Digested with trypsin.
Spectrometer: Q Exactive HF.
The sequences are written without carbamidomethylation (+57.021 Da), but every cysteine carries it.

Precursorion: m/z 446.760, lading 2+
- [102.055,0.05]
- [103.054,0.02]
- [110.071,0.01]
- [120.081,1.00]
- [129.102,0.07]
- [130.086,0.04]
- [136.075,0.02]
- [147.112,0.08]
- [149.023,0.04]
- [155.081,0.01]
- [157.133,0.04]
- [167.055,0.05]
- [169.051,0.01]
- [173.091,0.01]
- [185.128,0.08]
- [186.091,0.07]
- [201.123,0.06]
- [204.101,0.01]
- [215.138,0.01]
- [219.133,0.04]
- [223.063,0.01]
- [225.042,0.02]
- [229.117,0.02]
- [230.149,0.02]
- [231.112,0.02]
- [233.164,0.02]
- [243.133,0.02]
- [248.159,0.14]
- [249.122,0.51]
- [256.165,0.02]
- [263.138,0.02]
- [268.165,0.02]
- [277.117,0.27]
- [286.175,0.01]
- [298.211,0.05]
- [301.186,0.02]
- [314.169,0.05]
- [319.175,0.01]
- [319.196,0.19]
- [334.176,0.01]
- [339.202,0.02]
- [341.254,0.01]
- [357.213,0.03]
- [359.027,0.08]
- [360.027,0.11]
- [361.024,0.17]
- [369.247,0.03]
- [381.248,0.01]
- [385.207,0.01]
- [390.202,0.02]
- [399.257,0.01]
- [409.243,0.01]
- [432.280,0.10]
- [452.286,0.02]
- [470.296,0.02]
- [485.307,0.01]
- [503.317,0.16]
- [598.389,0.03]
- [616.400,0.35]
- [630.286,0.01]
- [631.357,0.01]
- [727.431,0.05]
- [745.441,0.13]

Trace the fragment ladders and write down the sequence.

A neutral mass of 891.505 Da follows from the precursor at m/z 446.760 with charge 2+.

The y series is read from the C-terminus and starts from water plus a proton (19.018):
y1 147.112: +128.094 = K
y2 248.159: +101.047 = T
y3 319.196: +71.037 = A
y4 432.280: +113.084 = L/I
y5 503.317: +71.037 = A
y6 616.400: +113.083 = L/I
y7 745.441: +129.041 = E
From the final y ion to the full peptide (MH+): 147.07 = F

b-ion ladder, read starting at the N-terminus, from a single proton (1.007):
b2 277.117: +276.110 = perhaps E + F (order unknown)
b3 390.202: +113.085 = L/I

FELAIATK is the matched peptide, and its calculated mass is 891.507 Da. Telling L from I takes more than these masses.

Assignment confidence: confident
Annotation:
* 102.055 = imm. E
* 120.081 = imm. F
* 129.102 = y1-H2O
* 130.086 = y1-NH3
* 147.112 = y1
* 155.081 = int AT-H2O
* 157.133 = int LA-CO
* 173.091 = int AT
* 185.128 = int LA
* 215.138 = int EL-CO
* 230.149 = y2-H2O
* 243.133 = int EL
* 248.159 = y2
* 249.122 = a2
* 256.165 = int AIA
* 268.165 = int IAT-H2O
* 277.117 = b2
* 286.175 = int IAT
* 298.211 = int LAI
* 301.186 = y3-H2O
* 314.169 = int ELA
* 319.196 = y3
* 357.213 = int AIAT
* 369.247 = int LAIA
* 390.202 = b3
* 432.280 = y4
* 485.307 = y5-H2O
* 503.317 = y5
* 598.389 = y6-H2O
* 616.400 = y6
* 727.431 = y7-H2O
* 745.441 = y7